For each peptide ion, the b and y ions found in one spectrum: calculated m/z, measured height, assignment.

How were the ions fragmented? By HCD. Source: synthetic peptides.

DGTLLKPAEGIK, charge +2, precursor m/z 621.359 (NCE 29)
1. mz 147.113 abund 32.0 y1
2. mz 173.056 abund 3.0 b2
3. mz 260.197 abund 3.0 y2
4. mz 274.103 abund 46.0 b3
5. mz 317.218 abund 18.0 y3
6. mz 371.727 abund 3.0 y7^2
7. mz 387.187 abund 32.0 b4
8. mz 428.269 abund 3.0 y8^2
9. mz 446.261 abund 3.0 y4
10. mz 484.811 abund 26.0 y9^2
11. mz 500.271 abund 23.0 b5
12. mz 517.298 abund 2.0 y5
13. mz 535.334 abund 21.0 y10^2
14. mz 563.845 abund 88.0 y11^2
15. mz 614.351 abund 100.0 y6
16. mz 628.366 abund 2.0 b6
17. mz 725.419 abund 3.0 b7
18. mz 742.446 abund 78.0 y7
19. mz 796.456 abund 3.0 b8
20. mz 855.530 abund 71.0 y8
21. mz 925.499 abund 12.0 b9
22. mz 968.614 abund 16.0 y9
23. mz 982.520 abund 21.0 b10
24. mz 1095.604 abund 15.0 b11

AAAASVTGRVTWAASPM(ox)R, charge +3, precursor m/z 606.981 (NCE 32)
1. mz 143.081 abund 54.0 b2
2. mz 175.119 abund 8.0 y1
3. mz 214.119 abund 59.0 b3
4. mz 285.156 abund 14.0 b4
5. mz 372.188 abund 4.0 b5
6. mz 393.217 abund 3.0 b9^2
7. mz 419.207 abund 7.0 y3
8. mz 506.239 abund 11.0 y4
9. mz 572.304 abund 3.0 b7
10. mz 577.276 abund 22.0 y5
11. mz 624.319 abund 22.0 y11^2
12. mz 648.313 abund 17.0 y6
13. mz 657.352 abund 2.0 b14^2
14. mz 674.843 abund 76.0 y12^2
15. mz 724.377 abund 41.0 y13^2
16. mz 767.893 abund 100.0 y14^2
17. mz 785.426 abund 4.0 b9
18. mz 803.412 abund 54.0 y15^2
19. mz 834.393 abund 8.0 y7
20. mz 838.930 abund 47.0 y16^2
21. mz 874.449 abund 5.0 y17^2
22. mz 884.495 abund 3.0 b10
23. mz 935.440 abund 5.0 y8
24. mz 985.543 abund 11.0 b11
25. mz 1034.509 abund 3.0 y9
26. mz 1171.622 abund 3.0 b12

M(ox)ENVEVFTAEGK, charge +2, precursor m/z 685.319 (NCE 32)
1. mz 147.113 abund 9.0 y1
2. mz 204.134 abund 58.0 y2
3. mz 277.085 abund 89.0 b2
4. mz 333.177 abund 35.0 y3
5. mz 391.128 abund 65.0 b3
6. mz 404.214 abund 44.0 y4
7. mz 490.197 abund 36.0 b4
8. mz 505.262 abund 57.0 y5
9. mz 619.239 abund 14.0 b5
10. mz 652.330 abund 91.0 y6
11. mz 718.308 abund 5.0 b6
12. mz 751.398 abund 60.0 y7
13. mz 865.376 abund 2.0 b7
14. mz 880.441 abund 100.0 y8
15. mz 979.509 abund 44.0 y9
16. mz 1093.552 abund 52.0 y10
17. mz 1222.595 abund 11.0 y11

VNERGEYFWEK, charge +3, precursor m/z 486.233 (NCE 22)
1. mz 147.113 abund 2.0 y1
2. mz 214.119 abund 5.0 b2
3. mz 276.155 abund 1.0 y2
4. mz 305.155 abund 2.0 y4^2
5. mz 343.161 abund 2.0 b3
6. mz 386.687 abund 3.0 y5^2
7. mz 424.698 abund 1.0 b7^2
8. mz 462.235 abund 7.0 y3
9. mz 557.769 abund 2.0 y8^2
10. mz 609.303 abund 8.0 y4
11. mz 622.291 abund 33.0 y9^2
12. mz 679.312 abund 100.0 y10^2
13. mz 772.366 abund 5.0 y5
14. mz 848.390 abund 2.0 b7

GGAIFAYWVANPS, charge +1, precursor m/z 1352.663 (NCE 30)
1. mz 186.087 abund 12.0 b3
2. mz 203.103 abund 69.0 y2
3. mz 299.171 abund 34.0 b4
4. mz 317.146 abund 17.0 y3
5. mz 446.240 abund 31.0 b5
6. mz 517.277 abund 100.0 b6
7. mz 673.330 abund 14.0 y6
8. mz 680.340 abund 93.0 b7
9. mz 866.420 abund 100.0 b8
10. mz 965.488 abund 87.0 b9
11. mz 1036.525 abund 55.0 b10
12. mz 1150.568 abund 8.0 b11